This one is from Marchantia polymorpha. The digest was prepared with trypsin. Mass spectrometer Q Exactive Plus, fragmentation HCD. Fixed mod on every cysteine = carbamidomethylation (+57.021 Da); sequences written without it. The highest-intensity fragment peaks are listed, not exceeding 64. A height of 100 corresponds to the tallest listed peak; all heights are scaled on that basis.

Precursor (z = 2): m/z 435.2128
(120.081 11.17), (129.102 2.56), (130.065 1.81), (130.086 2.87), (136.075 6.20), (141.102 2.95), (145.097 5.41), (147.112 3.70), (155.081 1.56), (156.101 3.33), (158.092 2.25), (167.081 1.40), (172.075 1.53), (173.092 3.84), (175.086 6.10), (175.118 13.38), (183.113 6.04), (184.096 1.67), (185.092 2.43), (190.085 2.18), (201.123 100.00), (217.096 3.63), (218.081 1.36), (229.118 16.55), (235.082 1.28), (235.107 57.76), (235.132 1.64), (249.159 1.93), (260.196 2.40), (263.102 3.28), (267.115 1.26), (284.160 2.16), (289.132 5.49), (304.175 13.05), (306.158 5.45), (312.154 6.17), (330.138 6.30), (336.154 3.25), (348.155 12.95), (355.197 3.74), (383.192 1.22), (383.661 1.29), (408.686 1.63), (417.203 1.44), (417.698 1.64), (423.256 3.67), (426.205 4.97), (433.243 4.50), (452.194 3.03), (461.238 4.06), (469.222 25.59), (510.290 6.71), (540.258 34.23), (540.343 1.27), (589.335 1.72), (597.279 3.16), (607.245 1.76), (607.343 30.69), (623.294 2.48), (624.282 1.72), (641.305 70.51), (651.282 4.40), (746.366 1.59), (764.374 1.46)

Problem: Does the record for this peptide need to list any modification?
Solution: Modifications to report: none.

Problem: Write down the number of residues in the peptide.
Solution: The peptide has 7 residues.

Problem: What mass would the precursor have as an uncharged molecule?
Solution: 868.411 Da, calculated as (m/z − 1.00728) × 2.

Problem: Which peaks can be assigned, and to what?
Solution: {"175.118": "y1 +R", "306.158": "y2 +M", "469.222": "y3 +Y", "540.258": "y4 +A", "641.305": "y5 +T", "229.118": "b2 +DL", "158.092": "y1-NH3", "289.132": "y2-NH3", "452.194": "y3-NH3", "623.294": "y5-H2O", "624.282": "y5-NH3", "312.154": "b3-H2O", "383.192": "b4-H2O", "201.123": "a2", "426.205": "precursor-H2O(2+)", "145.097": "internal TA-CO", "155.081": "internal TA-H2O", "173.092": "internal TA", "235.107": "internal AY", "336.154": "internal TAY", "136.075": "immonium Y"}

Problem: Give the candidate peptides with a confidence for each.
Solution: DLTAYMR
Match confidence: 99%